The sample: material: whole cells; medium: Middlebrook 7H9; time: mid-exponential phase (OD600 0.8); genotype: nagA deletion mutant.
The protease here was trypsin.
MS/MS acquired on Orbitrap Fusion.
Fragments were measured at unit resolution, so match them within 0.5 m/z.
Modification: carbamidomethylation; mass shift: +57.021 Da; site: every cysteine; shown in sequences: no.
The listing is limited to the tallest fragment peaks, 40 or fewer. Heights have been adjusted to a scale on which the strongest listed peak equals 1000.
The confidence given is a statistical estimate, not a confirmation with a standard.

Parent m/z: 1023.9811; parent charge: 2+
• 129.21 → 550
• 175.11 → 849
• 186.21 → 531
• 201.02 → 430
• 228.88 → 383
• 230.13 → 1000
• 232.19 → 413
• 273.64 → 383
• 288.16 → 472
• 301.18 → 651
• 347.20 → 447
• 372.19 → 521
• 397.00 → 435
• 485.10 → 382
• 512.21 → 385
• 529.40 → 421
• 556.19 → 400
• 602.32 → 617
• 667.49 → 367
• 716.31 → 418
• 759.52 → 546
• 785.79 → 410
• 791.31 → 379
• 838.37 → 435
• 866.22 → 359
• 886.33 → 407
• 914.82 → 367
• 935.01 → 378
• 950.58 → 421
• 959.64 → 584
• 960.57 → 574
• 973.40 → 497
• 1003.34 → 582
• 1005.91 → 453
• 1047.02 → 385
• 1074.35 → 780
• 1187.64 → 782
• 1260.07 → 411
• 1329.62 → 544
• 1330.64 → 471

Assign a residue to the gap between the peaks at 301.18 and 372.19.
Between the peaks lies a gap of 71.01, matching alanine (A), for which the residue mass is 71.04.

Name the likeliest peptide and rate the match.
1. TQAAQM[Oxidation]AAALTTNSDAFYR, 99%

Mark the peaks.
y1+ (175.11) | b2+ (230.13) | b3+ (301.18) | b4+ (372.19) | y3+ (485.10) | y4+ (556.19) | y15++ (838.37) | y8+ (973.40) | y9+ (1074.35) | y10+ (1187.64) | y12+ (1329.62) | y12+ isotope (1330.64)

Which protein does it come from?
Non-heme bromoperoxidase BPO-A2 (MSMEG_4707, A0R1C9), residues 145 to 163.

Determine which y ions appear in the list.
y1, y3, y4, y8, y9, y10, y12 and y15.

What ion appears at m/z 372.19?
m/z 372.19 is b4+: the first 4 residues (TQAA), charge 1+.

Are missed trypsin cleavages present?
There are none.